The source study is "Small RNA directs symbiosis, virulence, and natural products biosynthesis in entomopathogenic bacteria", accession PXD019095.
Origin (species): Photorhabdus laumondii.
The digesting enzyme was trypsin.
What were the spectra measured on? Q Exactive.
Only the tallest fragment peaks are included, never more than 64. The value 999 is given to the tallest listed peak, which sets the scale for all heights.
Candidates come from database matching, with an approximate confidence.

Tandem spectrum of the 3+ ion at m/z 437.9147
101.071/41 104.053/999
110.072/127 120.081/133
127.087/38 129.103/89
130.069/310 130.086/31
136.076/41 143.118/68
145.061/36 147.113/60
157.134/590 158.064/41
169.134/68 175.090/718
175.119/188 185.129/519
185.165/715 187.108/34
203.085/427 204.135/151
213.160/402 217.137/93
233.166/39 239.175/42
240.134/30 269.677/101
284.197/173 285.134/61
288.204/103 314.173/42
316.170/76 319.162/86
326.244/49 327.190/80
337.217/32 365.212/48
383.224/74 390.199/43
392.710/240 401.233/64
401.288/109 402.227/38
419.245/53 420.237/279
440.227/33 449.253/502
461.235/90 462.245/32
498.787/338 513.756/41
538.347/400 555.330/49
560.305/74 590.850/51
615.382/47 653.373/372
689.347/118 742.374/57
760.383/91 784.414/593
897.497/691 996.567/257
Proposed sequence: MAIVLMDHLLR (almost certain)
Precursor mass error: +1.5 ppm
Backbone bonds with an ion: 10 of 10
From protein: Chorismate synthase (aroC, Q7N299)
Neutral mass: 1310.722 Da
Peak assignments:
101.071/41[n/a] 104.053/999[M immonium]
110.072/127[H immonium] 120.081/133[n/a]
127.087/38[n/a] 129.103/89[n/a]
130.069/310[n/a] 130.086/31[n/a]
136.076/41[n/a] 143.118/68[n/a]
145.061/36[n/a] 147.113/60[n/a]
157.134/590[internal-AI-28] 158.064/41[n/a]
169.134/68[n/a] 175.090/718[a2]
175.119/188[y1] 185.129/519[internal-AI]
185.165/715[internal-IV-28] 187.108/34[n/a]
203.085/427[b2] 204.135/151[n/a]
213.160/402[internal-IV] 217.137/93[n/a]
233.166/39[n/a] 239.175/42[n/a]
240.134/30[n/a] 269.677/101[y4^2+]
284.197/173[internal-AIV] 285.134/61[n/a]
288.204/103[y2] 314.173/42[n/a]
316.170/76[b3] 319.162/86[n/a]
326.244/49[internal-IVL] 327.190/80[y5^2+]
337.217/32[n/a] 365.212/48[n/a]
383.224/74[n/a] 390.199/43[n/a]
392.710/240[y6^2+] 401.233/64[n/a]
401.288/109[y3] 402.227/38[n/a]
419.245/53[n/a] 420.237/279[n/a]
440.227/33[n/a] 449.253/502[y7^2+]
461.235/90[n/a] 462.245/32[n/a]
498.787/338[y8^2+] 513.756/41[n/a]
538.347/400[y4] 555.330/49[y9^2+]
560.305/74[b10-18^2+] 590.850/51[y10^2+]
615.382/47[n/a] 653.373/372[y5]
689.347/118[n/a] 742.374/57[n/a]
760.383/91[n/a] 784.414/593[y6]
897.497/691[y7] 996.567/257[y8]